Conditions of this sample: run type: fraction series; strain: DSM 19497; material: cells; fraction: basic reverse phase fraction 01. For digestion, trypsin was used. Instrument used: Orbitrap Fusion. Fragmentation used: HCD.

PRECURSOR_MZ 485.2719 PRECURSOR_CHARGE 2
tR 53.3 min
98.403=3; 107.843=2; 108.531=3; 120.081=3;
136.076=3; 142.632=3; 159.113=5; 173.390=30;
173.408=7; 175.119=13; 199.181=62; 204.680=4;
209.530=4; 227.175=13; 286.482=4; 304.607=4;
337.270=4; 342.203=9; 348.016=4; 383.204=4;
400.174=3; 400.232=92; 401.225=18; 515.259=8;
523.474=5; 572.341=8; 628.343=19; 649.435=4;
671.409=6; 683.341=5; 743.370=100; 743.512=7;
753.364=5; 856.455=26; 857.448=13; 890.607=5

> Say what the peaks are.
y1 at 175.12 | y3 at 400.23 | y4 at 515.26 | y5 at 628.34 | y6 at 743.37 | y7 at 856.46 | b2 at 227.18 | b3 at 342.20 | y3-NH3 at 383.20 | a2 at 199.18

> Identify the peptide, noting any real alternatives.
IIDLDPQR, 0.99

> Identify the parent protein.
30S ribosomal protein S1 (rpsA, A0A0D8FSJ1), residues 355 to 362.

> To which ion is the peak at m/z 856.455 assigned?
It is y7 at m/z 856.455: the last 7 residues (IDLDPQR), charge 1+.

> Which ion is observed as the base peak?
The peak at m/z 743.370 comes from y6, that is, the last 6 residues (DLDPQR), charge 1+.

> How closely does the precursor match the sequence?
From the calculated m/z, 485.2718, an error of +0.2 ppm follows.